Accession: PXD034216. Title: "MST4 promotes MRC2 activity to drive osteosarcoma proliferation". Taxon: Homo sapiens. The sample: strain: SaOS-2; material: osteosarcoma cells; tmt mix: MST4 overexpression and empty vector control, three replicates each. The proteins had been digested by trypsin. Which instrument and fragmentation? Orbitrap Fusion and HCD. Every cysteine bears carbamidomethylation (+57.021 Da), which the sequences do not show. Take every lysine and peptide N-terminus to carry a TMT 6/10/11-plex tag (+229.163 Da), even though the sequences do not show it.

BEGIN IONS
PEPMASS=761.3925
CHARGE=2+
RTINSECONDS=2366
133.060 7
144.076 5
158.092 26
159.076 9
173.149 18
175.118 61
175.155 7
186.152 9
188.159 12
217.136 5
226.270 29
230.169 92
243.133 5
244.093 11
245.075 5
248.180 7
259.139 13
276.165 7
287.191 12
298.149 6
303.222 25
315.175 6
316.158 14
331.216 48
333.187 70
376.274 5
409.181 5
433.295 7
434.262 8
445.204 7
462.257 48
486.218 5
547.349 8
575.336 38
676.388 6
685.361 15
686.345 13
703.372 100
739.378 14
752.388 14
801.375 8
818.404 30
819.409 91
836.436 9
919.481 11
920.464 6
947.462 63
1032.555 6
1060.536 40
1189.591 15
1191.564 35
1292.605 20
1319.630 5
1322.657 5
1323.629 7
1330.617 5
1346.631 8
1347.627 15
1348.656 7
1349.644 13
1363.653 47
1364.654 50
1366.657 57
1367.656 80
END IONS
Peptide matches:
  TMLEDQLEGTR: 99%
Calculated mass: 1520.7707 Da | Error: -0.2 ppm | Share of listed intensity explained: 62% | Bond coverage: 9 of 10 | From protein: Girdin (CCDC88A, Q3V6T2) | Location: 361-371 | Measured neutral mass: 1520.770 Da | Order taken from the database: L7-E8
Fragment annotation: [(175.118, "y1"), (276.165, "y2"), (333.187, "y3"), (703.372, "y6"), (818.404, "y7"), (1191.564, "y10"), (331.216, "b1"), (462.257, "b2"), (575.336, "b3"), (819.409, "b5"), (947.462, "b6"), (1189.591, "b8"), (158.092, "y1-NH3"), (259.139, "y2-NH3"), (315.175, "y3-H2O"), (316.158, "y3-NH3"), (445.204, "y4-NH3"), (685.361, "y6-H2O"), (686.345, "y6-NH3"), (801.375, "y7-NH3"), (303.222, "a1"), (434.262, "a2"), (547.349, "a3"), (752.388, "precursor-H2O(2+)"), (159.076, "int GT"), (243.133, "int LE"), (244.093, "int DQ"), (245.075, "int ED"), (486.218, "int LEDQ"), (230.169, "intact tag")]